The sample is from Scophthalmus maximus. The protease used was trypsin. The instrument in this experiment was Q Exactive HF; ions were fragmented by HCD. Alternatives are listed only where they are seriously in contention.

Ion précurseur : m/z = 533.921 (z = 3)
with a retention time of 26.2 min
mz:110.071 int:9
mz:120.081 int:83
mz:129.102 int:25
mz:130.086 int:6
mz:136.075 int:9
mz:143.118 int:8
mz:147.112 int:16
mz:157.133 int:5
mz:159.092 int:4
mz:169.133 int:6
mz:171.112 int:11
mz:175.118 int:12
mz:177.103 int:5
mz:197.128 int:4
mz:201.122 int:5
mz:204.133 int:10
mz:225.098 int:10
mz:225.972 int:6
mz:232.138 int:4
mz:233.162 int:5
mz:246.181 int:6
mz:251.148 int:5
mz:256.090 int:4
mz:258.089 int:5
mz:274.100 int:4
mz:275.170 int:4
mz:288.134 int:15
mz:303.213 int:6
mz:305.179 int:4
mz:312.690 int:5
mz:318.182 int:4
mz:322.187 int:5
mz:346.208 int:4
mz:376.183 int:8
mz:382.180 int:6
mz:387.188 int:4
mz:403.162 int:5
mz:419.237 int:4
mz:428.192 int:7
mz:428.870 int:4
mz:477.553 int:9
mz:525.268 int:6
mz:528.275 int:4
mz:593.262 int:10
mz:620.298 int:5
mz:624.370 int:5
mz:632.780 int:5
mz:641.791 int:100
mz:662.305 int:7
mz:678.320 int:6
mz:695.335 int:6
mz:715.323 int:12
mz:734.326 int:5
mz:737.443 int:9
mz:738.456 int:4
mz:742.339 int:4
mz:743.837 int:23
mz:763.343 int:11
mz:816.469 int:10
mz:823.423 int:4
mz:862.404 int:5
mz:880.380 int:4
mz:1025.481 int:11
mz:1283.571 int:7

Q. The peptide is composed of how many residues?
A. Residues: 15.

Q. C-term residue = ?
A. Lysine, symbol K.

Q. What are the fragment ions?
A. 120.081 imm(F) | 129.102 y1-H2O | 130.086 y1-NH3 | 143.118 a2 | 147.112 y1 | 171.112 b2 | 204.133 y2 | 258.089 PC[+57.0215] internal | 275.170 y3 | 318.182 b3 | 346.208 y4 | 428.192 y12+++ | 593.262 y11++ | 632.780 y12-H2O++ | 641.791 y12++ | 662.305 b6 | 695.335 y7 | 715.323 y13++ | 743.837 y14++ | 823.423 y8 | 1025.481 y10

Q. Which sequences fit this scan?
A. LGFPC[+57.0215]SDKDSFAAGK - 0.99